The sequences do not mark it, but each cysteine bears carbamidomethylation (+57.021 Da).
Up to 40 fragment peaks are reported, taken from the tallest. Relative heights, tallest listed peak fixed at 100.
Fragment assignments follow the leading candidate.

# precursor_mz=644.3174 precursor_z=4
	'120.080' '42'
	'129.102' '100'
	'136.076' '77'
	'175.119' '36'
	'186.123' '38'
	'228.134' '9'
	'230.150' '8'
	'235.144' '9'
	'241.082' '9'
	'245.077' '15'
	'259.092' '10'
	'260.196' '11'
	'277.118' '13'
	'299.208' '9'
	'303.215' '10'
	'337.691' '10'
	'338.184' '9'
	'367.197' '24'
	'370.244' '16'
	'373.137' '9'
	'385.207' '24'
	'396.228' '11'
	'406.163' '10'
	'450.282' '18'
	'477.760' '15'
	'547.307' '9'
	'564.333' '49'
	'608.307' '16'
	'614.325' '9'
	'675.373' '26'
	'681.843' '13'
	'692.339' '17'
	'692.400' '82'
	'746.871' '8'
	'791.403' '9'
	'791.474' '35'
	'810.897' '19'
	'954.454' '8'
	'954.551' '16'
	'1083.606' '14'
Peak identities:
- y1, 175.12
- y2, 303.22
- y3, 450.28
- y4, 564.33
- y6^2, 396.23
- y7^2, 477.76
- b3, 299.21
- b4, 370.24
- b6, 614.33
- b11^2, 608.31
- b12^2, 681.84
- y4-NH3, 547.31
- y5-NH3^2, 338.18
- int DEQ, 373.14
- int FEE, 406.16
- imm. F, 120.08
- imm. Y, 136.08
Possible identities:
* LGKADETKDEQFEEYVQNFKR, probability 0.99
Mass error: +0.3 ppm | Share of listed intensity explained: 41% | Protein's organism: Homo sapiens | Neutral mass: 2573.240 Da | Order not fixed by the main ion series: L1-K3, D5-E6, T7-Q11, V16-Q17

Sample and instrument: Organism of origin: Homo sapiens. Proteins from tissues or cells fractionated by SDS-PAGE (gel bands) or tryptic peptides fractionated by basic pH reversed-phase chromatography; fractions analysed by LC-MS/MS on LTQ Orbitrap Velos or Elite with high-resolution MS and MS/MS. Recorded for this sample: clinical group: histologically normal; time: adult; material: frontal cortex; extract: basic reversed-phase peptide fractionation; method: basic reversed-phase fractionation, LTQ Orbitrap Elite; fraction: 20. Digestion of the proteins employed trypsin. Tandem mass spectra were obtained by HCD.